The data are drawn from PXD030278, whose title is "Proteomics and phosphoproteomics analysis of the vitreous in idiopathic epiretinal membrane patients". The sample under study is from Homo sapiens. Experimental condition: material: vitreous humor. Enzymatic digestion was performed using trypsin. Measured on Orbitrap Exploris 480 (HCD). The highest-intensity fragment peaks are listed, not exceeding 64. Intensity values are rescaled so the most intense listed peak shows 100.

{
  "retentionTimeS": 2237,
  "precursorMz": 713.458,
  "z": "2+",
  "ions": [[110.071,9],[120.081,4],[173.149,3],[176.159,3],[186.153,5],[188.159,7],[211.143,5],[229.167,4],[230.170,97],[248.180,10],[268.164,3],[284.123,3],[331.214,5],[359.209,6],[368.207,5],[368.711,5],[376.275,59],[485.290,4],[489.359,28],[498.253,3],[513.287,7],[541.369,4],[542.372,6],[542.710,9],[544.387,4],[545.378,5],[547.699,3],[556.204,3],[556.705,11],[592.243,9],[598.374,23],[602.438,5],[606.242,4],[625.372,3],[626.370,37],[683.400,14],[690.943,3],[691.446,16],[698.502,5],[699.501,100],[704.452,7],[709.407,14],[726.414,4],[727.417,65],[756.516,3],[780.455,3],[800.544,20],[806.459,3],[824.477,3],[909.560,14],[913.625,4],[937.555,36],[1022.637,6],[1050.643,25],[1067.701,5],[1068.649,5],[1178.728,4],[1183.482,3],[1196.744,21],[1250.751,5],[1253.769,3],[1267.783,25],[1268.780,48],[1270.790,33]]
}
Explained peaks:
m/z 376.275: y1
m/z 489.359: y2
m/z 602.438: y3
m/z 699.501: y4
m/z 727.417: b4
m/z 824.477: b5
m/z 937.555: b6
m/z 1050.643: b7
m/z 709.407: b4-H2O
m/z 806.459: b5-H2O
m/z 909.560: a6
m/z 704.452: prec-H2O(2+)
m/z 110.071: imm(H)
m/z 120.081: imm(F)
m/z 230.170: intact tag
Proposed peptides: {"[+229.1629]-HRGFPLIK[+229.1629]": "85%", "other": "15%"}
PTMs: a TMT 6/10/11-plex tag on the N-terminus and a TMT 6/10/11-plex tag on K8
Theoretical neutral mass: 1424.9022 Da
Intensity explained: 52%
Bonds covered: 4 of 7
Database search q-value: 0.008
Species: Homo sapiens
Residues the ladder does not order: H1-F4